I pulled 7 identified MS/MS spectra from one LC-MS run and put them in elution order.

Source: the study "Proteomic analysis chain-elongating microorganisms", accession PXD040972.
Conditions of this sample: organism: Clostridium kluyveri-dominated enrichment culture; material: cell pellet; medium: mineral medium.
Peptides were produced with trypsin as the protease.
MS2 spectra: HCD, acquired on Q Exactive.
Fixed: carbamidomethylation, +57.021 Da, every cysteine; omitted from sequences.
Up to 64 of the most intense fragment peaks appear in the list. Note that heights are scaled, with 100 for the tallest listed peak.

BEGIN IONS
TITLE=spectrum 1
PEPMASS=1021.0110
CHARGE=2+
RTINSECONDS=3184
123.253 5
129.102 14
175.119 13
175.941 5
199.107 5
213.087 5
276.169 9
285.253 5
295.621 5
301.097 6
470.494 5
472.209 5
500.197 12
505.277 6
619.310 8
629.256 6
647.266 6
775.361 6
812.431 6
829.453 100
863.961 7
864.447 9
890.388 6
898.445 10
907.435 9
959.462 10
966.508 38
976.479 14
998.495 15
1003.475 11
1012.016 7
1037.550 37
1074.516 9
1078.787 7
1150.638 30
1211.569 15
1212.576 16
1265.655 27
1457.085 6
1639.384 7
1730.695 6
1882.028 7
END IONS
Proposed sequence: TPDGEFKDIAHPINTQTR with an M+1 precursor (confident)
PTMs: none
Intensity explained: 72%
Backbone bonds with an ion: 13 of 17
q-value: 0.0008
Measured neutral mass: 2040.007 Da (M+1 peak)
Marked peaks:
175.12 y1
276.17 y2
505.28 y4
619.31 y5
829.45 y7
966.51 y8
1037.55 y9
1150.64 y10
1265.66 y11
863.96 y15 2+
199.11 b2
500.20 b5
647.27 b6
775.36 b7
890.39 b8
1003.48 b9
1074.52 b10
1211.57 b11
812.43 y7-NH3
629.26 b6-H2O
1012.02 p-NH3 2+
213.09 internal-PD
1212.58 b11 iso1

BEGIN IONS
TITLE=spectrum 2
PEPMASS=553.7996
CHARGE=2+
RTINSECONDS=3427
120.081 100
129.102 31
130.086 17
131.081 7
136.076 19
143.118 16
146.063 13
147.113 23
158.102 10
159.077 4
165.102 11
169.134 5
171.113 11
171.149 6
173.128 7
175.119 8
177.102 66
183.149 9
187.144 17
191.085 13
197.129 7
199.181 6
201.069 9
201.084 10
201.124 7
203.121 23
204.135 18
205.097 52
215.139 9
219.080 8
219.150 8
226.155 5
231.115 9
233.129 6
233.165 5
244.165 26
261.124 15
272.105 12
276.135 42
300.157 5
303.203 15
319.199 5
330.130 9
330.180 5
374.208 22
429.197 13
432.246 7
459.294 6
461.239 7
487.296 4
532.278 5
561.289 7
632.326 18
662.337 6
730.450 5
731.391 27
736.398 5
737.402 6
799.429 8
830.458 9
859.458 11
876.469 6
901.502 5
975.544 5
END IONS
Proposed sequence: GFAVVAEEVGK with an M+1 precursor (confident)
PTMs: none
Intensity explained: 55%
Backbone bonds with an ion: 9 of 10
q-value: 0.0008
Measured neutral mass: 1105.585 Da (M+1 peak)
Marked peaks:
147.11 y1
204.14 y2
303.20 y3
432.25 y4
561.29 y5
632.33 y6
731.39 y7
830.46 y8
901.50 y9
205.10 b2
276.14 b3
129.10 y1-H2O
130.09 y1-NH3
177.10 a2
143.12 internal-AV-CO
171.11 internal-AV
300.16 internal-VAE
330.13 internal-AEE
429.20 internal-VAEE
120.08 imm F

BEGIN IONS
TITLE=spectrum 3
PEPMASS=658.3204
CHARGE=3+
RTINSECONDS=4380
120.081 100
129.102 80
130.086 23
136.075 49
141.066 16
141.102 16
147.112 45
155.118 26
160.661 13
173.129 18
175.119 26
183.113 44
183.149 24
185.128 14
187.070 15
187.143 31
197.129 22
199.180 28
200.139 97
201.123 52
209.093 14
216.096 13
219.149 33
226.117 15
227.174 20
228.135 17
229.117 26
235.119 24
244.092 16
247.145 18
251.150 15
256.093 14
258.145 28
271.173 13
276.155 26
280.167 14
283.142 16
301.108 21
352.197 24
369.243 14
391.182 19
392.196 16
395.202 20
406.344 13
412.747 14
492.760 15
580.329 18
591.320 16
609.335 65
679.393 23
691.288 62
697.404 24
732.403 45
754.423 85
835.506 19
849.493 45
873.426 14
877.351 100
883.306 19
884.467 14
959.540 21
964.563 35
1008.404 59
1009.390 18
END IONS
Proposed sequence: FVIHTVGPIMGEGNEDEK with an M+1 precursor (confident)
PTMs: none
Intensity explained: 44%
Backbone bonds with an ion: 9 of 17
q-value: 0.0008
Measured neutral mass: 1971.939 Da (M+1 peak)
Marked peaks:
147.11 y1
276.16 y2
391.18 y3
691.29 y6
877.35 y8
1008.40 y9
247.15 b2
697.40 b6
754.42 b7
964.56 b9
129.10 y1-H2O
130.09 y1-NH3
258.15 y2-H2O
580.33 b5-H2O
679.39 b6-H2O
219.15 a2
244.09 internal-GEG
352.20 internal-IHT
395.20 internal-HTVG
120.08 imm F

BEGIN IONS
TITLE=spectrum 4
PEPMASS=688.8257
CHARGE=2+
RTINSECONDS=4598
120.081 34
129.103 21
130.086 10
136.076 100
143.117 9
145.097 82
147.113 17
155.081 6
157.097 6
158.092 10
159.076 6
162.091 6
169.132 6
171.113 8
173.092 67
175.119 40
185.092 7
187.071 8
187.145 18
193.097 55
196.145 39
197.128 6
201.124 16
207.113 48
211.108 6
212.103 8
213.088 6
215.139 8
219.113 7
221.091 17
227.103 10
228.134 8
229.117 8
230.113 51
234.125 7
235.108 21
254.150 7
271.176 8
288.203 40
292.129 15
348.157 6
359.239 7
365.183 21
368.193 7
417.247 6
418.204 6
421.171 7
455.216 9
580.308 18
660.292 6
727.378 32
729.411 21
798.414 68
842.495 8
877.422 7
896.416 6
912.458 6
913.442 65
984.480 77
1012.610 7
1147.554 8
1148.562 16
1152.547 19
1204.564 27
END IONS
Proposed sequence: TAGYAN[+0.9840]AFYEIR (confident)
PTMs: deamidation on N6
Intensity explained: 71%
Backbone bonds with an ion: 10 of 11
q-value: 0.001
Measured neutral mass: 1375.637 Da
Marked peaks:
175.12 y1
288.20 y2
417.25 y3
580.31 y4
727.38 y5
798.41 y6
913.44 y7
984.48 y8
1204.56 y10
173.09 b2
230.11 b3
158.09 y1-NH3
271.18 y2-NH3
896.42 y7-NH3
155.08 b2-H2O
212.10 b3-H2O
145.10 a2
159.08 internal-AN[+0.9840]-CO
187.07 internal-AN[+0.9840]
193.10 internal-GY-CO
207.11 internal-YA-CO
219.11 internal-AF
221.09 internal-GY
235.11 internal-YA
292.13 internal-AGY
421.17 internal-YAN[+0.9840]A
120.08 imm F
136.08 imm Y

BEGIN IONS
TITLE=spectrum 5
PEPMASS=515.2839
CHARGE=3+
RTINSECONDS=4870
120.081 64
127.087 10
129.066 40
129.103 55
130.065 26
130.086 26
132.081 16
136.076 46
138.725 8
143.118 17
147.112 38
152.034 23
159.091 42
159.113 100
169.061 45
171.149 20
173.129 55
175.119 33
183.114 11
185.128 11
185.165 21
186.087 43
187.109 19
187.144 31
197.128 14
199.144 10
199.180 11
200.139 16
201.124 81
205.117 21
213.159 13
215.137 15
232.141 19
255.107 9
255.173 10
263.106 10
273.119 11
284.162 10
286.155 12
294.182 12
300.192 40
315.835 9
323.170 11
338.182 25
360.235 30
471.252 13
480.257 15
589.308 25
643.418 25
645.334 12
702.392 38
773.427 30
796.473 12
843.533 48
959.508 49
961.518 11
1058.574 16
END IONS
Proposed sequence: GQSLVVWALNDGRK with an M+1 precursor (confident)
PTMs: none
Intensity explained: 35%
Backbone bonds with an ion: 9 of 13
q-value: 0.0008
Measured neutral mass: 1542.830 Da (M+1 peak)
Marked peaks:
147.11 y1
360.24 y3
589.31 y5
702.39 y6
773.43 y7
959.51 y8
480.26 y8 2+
1058.57 y9
186.09 b2
273.12 b3
129.10 y1-H2O
130.09 y1-NH3
471.25 y8-H2O 2+
169.06 b2-NH3
255.11 b3-H2O
300.19 internal-SLV
159.09 imm W

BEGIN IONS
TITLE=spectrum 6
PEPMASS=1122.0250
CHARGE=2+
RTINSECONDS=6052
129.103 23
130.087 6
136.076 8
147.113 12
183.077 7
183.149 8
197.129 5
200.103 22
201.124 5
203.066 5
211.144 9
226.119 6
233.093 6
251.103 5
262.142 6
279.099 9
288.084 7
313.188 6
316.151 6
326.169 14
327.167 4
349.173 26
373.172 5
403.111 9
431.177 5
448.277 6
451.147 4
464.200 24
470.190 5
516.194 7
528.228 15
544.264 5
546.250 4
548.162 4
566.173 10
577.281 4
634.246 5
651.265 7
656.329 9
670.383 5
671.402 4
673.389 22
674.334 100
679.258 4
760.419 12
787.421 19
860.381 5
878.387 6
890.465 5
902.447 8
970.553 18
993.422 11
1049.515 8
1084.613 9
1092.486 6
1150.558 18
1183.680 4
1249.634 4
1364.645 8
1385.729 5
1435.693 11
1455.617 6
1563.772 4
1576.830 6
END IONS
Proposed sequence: YDGDDLKADVTFDLPIDSDK with an M+1 precursor (confident)
PTMs: none
Intensity explained: 71%
Backbone bonds with an ion: 17 of 19
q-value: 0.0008
Measured neutral mass: 2242.035 Da (M+1 peak)
Marked peaks:
147.11 y1
262.14 y2
349.17 y3
464.20 y4
577.28 y5
674.33 y6
787.42 y7
902.45 y8
1049.52 y9
1150.56 y10
1249.63 y11
1364.65 y12
1435.69 y13
1563.77 y14
279.10 b2
451.15 b4
566.17 b5
679.26 b6
878.39 b8
993.42 b9
1092.49 b10
1455.62 b13
129.10 y1-H2O
130.09 y1-NH3
656.33 y6-H2O
548.16 b5-H2O
860.38 b8-H2O
251.10 a2
651.27 a6
183.15 internal-LP-CO
201.12 internal-VT
203.07 internal-DS
211.14 internal-LP
288.08 internal-DGD
316.15 internal-DVT
326.17 internal-DLP
403.11 internal-DGDD
431.18 internal-IDSD
528.23 internal-PIDSD
136.08 imm Y

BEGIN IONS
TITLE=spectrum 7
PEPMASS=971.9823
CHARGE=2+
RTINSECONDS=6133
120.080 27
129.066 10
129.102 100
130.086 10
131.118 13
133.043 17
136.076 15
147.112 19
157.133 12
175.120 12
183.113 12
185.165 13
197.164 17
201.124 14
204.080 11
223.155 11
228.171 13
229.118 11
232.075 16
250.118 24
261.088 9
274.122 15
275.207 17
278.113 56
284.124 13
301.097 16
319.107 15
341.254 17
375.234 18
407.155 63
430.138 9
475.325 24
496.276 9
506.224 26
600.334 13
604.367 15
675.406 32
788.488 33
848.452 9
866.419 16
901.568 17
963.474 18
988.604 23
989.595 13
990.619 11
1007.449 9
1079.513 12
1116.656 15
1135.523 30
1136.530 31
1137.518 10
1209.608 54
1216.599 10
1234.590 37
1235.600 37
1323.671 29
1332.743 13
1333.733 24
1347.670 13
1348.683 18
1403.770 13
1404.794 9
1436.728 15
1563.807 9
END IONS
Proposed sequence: NYEVINPFVSSTTDSLR with an M+1 precursor (confident)
PTMs: none
Intensity explained: 26%
Backbone bonds with an ion: 7 of 16
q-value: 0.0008
Measured neutral mass: 1941.950 Da (M+1 peak)
Marked peaks:
175.12 y1
375.23 y3
866.42 y8
1209.61 y11
1436.73 y13
278.11 b2
407.16 b3
506.22 b4
261.09 b2-NH3
250.12 a2
120.08 imm F
136.08 imm Y